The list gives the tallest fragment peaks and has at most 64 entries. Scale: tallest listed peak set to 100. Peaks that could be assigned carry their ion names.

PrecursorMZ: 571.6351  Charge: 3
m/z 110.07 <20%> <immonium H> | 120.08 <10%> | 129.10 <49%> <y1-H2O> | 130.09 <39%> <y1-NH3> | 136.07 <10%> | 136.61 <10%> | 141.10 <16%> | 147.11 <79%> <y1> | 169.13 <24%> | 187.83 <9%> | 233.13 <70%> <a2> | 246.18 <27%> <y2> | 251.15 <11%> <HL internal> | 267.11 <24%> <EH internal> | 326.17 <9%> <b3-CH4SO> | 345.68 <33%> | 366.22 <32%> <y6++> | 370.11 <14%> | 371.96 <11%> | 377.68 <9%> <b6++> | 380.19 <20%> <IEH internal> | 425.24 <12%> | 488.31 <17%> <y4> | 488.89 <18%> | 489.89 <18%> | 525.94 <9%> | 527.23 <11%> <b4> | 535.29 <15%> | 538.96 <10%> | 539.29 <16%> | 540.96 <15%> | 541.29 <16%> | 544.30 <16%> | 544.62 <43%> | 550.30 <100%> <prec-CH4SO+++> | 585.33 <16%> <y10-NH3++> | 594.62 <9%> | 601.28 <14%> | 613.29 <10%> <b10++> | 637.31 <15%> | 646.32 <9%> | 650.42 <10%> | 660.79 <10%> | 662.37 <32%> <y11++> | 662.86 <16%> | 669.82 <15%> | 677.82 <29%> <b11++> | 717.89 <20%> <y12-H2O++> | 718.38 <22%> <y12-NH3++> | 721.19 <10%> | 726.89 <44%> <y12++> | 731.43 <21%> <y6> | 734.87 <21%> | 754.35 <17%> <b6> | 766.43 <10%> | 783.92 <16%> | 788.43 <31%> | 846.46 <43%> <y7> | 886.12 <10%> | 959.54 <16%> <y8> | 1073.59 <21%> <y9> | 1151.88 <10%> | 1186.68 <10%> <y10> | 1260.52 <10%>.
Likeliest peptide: M[Oxidation]IEHLNLDDKELVK 99%
Mods: oxidation on M1; Molecular formula: C74H125N19O25S; Calculated monoisotopic mass: 1711.8815 Da; Precursor error: +1.2 ppm; Share of listed intensity explained: 60%; Bond coverage: 11 of 13; Protein: Nesprin-1 (SYNE1, Q8NF91); Position in protein: 4302-4315

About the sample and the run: Source organism: Homo sapiens. Protease for the digest: trypsin. Fragmentation mode: HCD.